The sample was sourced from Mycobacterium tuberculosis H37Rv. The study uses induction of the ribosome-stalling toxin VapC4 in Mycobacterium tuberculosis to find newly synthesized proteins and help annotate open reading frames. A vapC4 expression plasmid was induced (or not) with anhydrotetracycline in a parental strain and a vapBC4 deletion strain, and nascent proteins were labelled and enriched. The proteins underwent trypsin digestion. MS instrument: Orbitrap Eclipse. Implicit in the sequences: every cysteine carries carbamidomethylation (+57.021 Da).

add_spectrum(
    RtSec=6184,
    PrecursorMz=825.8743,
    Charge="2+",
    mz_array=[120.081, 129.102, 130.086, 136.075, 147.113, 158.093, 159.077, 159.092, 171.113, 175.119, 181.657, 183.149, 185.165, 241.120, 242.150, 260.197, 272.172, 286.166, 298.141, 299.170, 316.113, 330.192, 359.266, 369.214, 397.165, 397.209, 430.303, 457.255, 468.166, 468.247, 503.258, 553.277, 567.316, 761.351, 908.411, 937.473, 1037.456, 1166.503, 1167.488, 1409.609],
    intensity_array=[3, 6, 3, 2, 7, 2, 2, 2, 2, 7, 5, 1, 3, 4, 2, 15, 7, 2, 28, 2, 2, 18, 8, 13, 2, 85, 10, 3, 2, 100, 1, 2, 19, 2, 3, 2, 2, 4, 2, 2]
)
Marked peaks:
120.081,Imm-F
158.093,y1-NH3
159.092,Imm-W
175.119,y1
242.150,b2
299.170,b3
503.258,y4
761.351,y6
908.411,y7
1037.456,y8
1166.503,y9
1409.609,y11
Likeliest peptide: LQGWEEFEENVDR (90%)
Modifications: none; Elemental formula: C72H103N19O26; Theoretical neutral mass: 1649.7322 Da; Precursor error: +1.1 ppm; Stretches of unproven order: L1-Q2, N10-D12